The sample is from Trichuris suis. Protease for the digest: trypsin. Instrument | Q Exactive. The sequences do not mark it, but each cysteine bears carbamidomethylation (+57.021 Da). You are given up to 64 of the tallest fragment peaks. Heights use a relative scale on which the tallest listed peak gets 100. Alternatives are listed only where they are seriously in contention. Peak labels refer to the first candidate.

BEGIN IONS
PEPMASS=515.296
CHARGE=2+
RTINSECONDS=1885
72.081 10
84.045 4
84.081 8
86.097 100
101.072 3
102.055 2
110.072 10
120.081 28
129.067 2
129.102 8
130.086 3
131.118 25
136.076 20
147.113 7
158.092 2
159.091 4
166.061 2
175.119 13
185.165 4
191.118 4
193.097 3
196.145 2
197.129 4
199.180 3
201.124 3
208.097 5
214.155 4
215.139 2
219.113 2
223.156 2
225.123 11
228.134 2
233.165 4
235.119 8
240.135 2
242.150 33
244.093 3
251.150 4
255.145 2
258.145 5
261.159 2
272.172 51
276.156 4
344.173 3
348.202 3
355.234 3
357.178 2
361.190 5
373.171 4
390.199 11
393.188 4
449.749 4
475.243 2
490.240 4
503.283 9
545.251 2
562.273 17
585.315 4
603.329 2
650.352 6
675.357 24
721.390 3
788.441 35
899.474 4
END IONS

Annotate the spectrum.
175.119  y1 +R
475.243  y3 +NW
562.273  y4 +S
675.357  y5 +I
788.441  y6 +I
242.150  b2 +LQ
355.234  b3 +I
158.092  y1-NH3
344.173  y2-NH3
545.251  y4-NH3
899.474  y7-NH3
449.749  y7-H2O^2
225.123  b2-NH3
214.155  a2
201.124  int. IS
84.045  Q-NH3 immonium
86.097  L/I immonium
101.072  Q immonium
159.091  W immonium

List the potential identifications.
* LQIISNWR (confidence 99%)

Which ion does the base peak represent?
Identity of m/z 86.097: L/I immonium - the immonium ion of leucine or isoleucine.